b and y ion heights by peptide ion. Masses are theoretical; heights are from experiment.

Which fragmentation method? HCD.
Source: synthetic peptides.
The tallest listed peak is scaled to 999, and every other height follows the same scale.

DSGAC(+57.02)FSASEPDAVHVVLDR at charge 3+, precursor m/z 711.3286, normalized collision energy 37
1120.611 | 999 [y10]
738.426 | 711 [y6]
560.809 | 683 [y10^2+]
260.088 | 464 [b3]
175.119 | 412 [y1]
601.367 | 375 [y5]
502.298 | 367 [y4]
908.531 | 292 [y8]
331.125 | 263 [b4]
837.494 | 197 [y7]
403.230 | 164 [y3]
369.716 | 163 [y6^2+]
1023.558 | 141 [y9]
1336.686 | 111 [y12]
203.066 | 101 [b2]
454.769 | 82 [y8^2+]
1249.654 | 78 [y11]
512.283 | 69 [y9^2+]
290.146 | 64 [y2]
491.155 | 62 [b5]
668.846 | 49 [y12^2+]
1407.723 | 46 [y13]
747.881 | 46 [y14^2+]
1494.755 | 44 [y14]
704.365 | 42 [y13^2+]
625.330 | 31 [y11^2+]
419.251 | 21 [y7^2+]
638.224 | 16 [b6]

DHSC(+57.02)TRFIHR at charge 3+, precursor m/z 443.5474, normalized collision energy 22
538.775 | 999 [y8^2+]
253.093 | 290 [b2]
175.119 | 106 [y1]
495.259 | 78 [y7^2+]
577.762 | 70 [b9^2+]
340.125 | 20 [b3]
379.156 | 13 [b6^2+]
415.243 | 12 [y6^2+]
509.232 | 12 [b8^2+]
1017.457 | 10 [b8]
452.690 | 9 [b7^2+]

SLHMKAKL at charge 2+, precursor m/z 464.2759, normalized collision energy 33
364.218 | 999 [y6^2+]
338.182 | 401 [b3]
590.369 | 348 [y5]
727.428 | 302 [y6]
398.729 | 190 [b7^2+]
260.197 | 156 [y2]
459.329 | 154 [y4]
331.234 | 107 [y3]
597.318 | 105 [b5]
469.223 | 99 [b4]
132.102 | 97 [y1]
668.355 | 91 [b6]
420.760 | 89 [y7^2+]
201.123 | 89 [b2]
796.450 | 15 [b7]

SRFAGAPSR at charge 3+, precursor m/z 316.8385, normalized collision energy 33
359.204 | 999 [y3]
519.267 | 771 [b5]
175.119 | 738 [y1]
262.151 | 620 [y2]
180.106 | 319 [y3^2+]
244.140 | 262 [b2]
391.209 | 140 [b3]
462.246 | 95 [b4]
487.262 | 91 [y5]
430.241 | 57 [y4]
590.305 | 53 [b6]

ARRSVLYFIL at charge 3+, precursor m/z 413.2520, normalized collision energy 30
497.285 | 999 [b8^2+]
423.751 | 610 [b7^2+]
132.102 | 330 [y1]
553.827 | 215 [b9^2+]
342.219 | 88 [b6^2+]
993.563 | 84 [b8]
846.494 | 75 [b7]
245.186 | 46 [y2]

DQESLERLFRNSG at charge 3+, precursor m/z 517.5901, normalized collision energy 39
589.817 | 999 [y10^2+]
654.339 | 994 [y11^2+]
489.759 | 366 [y8^2+]
546.301 | 294 [y9^2+]
244.093 | 262 [b2]
425.238 | 252 [y7^2+]
580.284 | 161 [y5]
693.368 | 151 [y6]
433.215 | 85 [y4]
163.071 | 71 [y2]
277.114 | 37 [y3]
718.368 | 21 [y12^2+]
373.135 | 13 [b3]

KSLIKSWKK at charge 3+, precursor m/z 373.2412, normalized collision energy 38
147.113 | 999 [y1]
548.319 | 630 [y4]
275.208 | 614 [y2]
676.414 | 344 [y5]
329.218 | 199 [b3]
789.498 | 195 [y6]
461.287 | 191 [y3]
216.134 | 154 [b2]

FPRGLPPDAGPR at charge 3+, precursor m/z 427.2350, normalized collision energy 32
571.335 | 999 [b5]
400.230 | 910 [y4]
612.310 | 895 [y6]
515.257 | 450 [y5]
272.172 | 345 [y2]
355.185 | 249 [y7^2+]
401.230 | 186 [b3]
334.698 | 158 [b6^2+]
329.193 | 134 [y3]
458.251 | 133 [b4]
306.659 | 128 [y6^2+]
175.119 | 116 [y1]
566.815 | 86 [y11^2+]
709.363 | 49 [y7]
668.388 | 45 [b6]
245.128 | 42 [b2]
880.468 | 41 [b8]
286.171 | 28 [b5^2+]
879.468 | 18 [y9]
440.238 | 18 [y9^2+]
165.100 | 14 [y3^2+]
518.288 | 11 [y10^2+]
476.256 | 9 [b9^2+]
136.589 | 5 [y2^2+]

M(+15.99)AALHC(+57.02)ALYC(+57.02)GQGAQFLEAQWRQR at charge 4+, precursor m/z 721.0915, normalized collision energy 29
837.927 | 999 [y14^2+]
745.387 | 899 [y12^2+]
917.942 | 755 [y15^2+]
884.412 | 434 [b8]
999.474 | 332 [y16^2+]
771.328 | 245 [b7]
809.416 | 238 [y13^2+]
1047.475 | 178 [b9]
386.167 | 155 [b7^2+]
681.357 | 143 [y10^2+]
716.876 | 140 [y11^2+]
617.328 | 123 [y9^2+]
442.710 | 101 [b8^2+]
350.649 | 73 [b6^2+]
219.080 | 67 [b2]
543.794 | 58 [y8^2+]
888.429 | 51 [y22^3+]
612.297 | 51 [y15^3+]
175.119 | 49 [y1]
666.651 | 47 [y16^3+]
524.241 | 47 [b9^2+]
290.117 | 47 [b3]
540.260 | 45 [b5]
422.730 | 44 [y6^2+]
700.291 | 43 [b6]
1056.016 | 42 [y17^2+]
725.307 | 36 [b13^2+]
1019.453 | 34 [b18^2+]
844.454 | 34 [y6]
487.252 | 30 [y7^2+]
303.178 | 27 [y2]
827.055 | 26 [y20^3+]
1091.534 | 24 [y18^2+]
1264.527 | 19 [b11]
1171.549 | 18 [y19^2+]
696.797 | 18 [b12^2+]
403.201 | 17 [b4]
1207.506 | 16 [b10]
973.496 | 14 [y7]

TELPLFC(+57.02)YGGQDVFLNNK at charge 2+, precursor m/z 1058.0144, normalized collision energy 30
231.098 | 999 [b2]
1091.548 | 933 [y10]
886.427 | 919 [y15^2+]
1254.611 | 804 [y11]
1414.642 | 761 [y12]
635.351 | 709 [y5]
375.199 | 371 [y3]
488.283 | 357 [y4]
261.156 | 356 [y2]
1034.526 | 269 [y9]
147.113 | 262 [y1]
441.234 | 259 [b4]
942.969 | 245 [y16^2+]

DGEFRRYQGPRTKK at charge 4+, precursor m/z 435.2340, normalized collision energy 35
531.274 | 999 [b13^3+]
147.113 | 459 [y1]
541.634 | 192 [y13^3+]
488.576 | 151 [b12^3+]
555.260 | 130 [b9^2+]
479.613 | 109 [y11^3+]
173.056 | 105 [b2]
454.894 | 87 [b11^3+]
629.409 | 87 [y5]
302.098 | 53 [b3]
381.188 | 38 [b6^2+]
378.556 | 34 [y9^3+]
732.361 | 29 [b12^2+]
275.208 | 25 [y2]
315.208 | 25 [y5^2+]
376.255 | 21 [y3]

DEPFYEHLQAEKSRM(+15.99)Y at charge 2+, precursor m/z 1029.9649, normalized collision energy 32
907.930 | 999 [y14^2+]
1028.483 | 423 [y8]
342.130 | 412 [b3]
918.363 | 400 [b7]
900.424 | 395 [y7]
1278.626 | 359 [y10]
785.870 | 351 [y12^2+]
245.077 | 338 [b2]
639.817 | 288 [y10^2+]
700.345 | 280 [y5]
1141.567 | 278 [y9]
489.198 | 259 [b4]
1031.447 | 227 [b8]
829.387 | 222 [y6]
1407.669 | 192 [y11]
652.261 | 191 [b5]
781.304 | 186 [b6]
572.250 | 167 [y4]
972.451 | 143 [y15^2+]
1159.505 | 114 [b9]
704.338 | 111 [y11^2+]
1359.585 | 103 [b11]
865.910 | 96 [b14^2+]
1570.732 | 80 [y12]
859.404 | 79 [y13^2+]
1230.543 | 77 [b10]
1487.680 | 43 [b12]
485.218 | 43 [y3]

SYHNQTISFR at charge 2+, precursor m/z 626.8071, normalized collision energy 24
501.759 | 999 [y8^2+]
865.453 | 299 [y7]
388.162 | 178 [b3]
751.410 | 92 [y6]
623.351 | 89 [y5]
409.219 | 72 [y3]
583.291 | 63 [y9^2+]
1002.512 | 61 [y8]
502.204 | 52 [b4]
630.263 | 47 [b5]
522.303 | 34 [y4]
844.395 | 27 [b7]
175.119 | 23 [y1]
731.311 | 20 [b6]
251.103 | 17 [b2]
322.187 | 15 [y2]
931.427 | 8 [b8]
1078.495 | 6 [b9]
433.230 | 4 [y7^2+]

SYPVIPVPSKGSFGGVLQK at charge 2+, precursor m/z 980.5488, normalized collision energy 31
1400.790 | 999 [y14]
1204.668 | 497 [y12]
447.224 | 361 [b4]
348.155 | 337 [b3]
602.838 | 282 [y12^2+]
855.501 | 210 [y17^2+]
700.898 | 188 [y14^2+]
892.489 | 159 [y9]
251.103 | 133 [b2]
757.440 | 122 [y15^2+]
560.308 | 95 [b5]
147.113 | 86 [y1]
1513.874 | 78 [y15]
275.171 | 68 [y2]
388.255 | 59 [y3]
835.467 | 50 [y8]
601.367 | 48 [y6]
1303.737 | 46 [y13]
1020.584 | 36 [y10]
652.372 | 24 [y13^2+]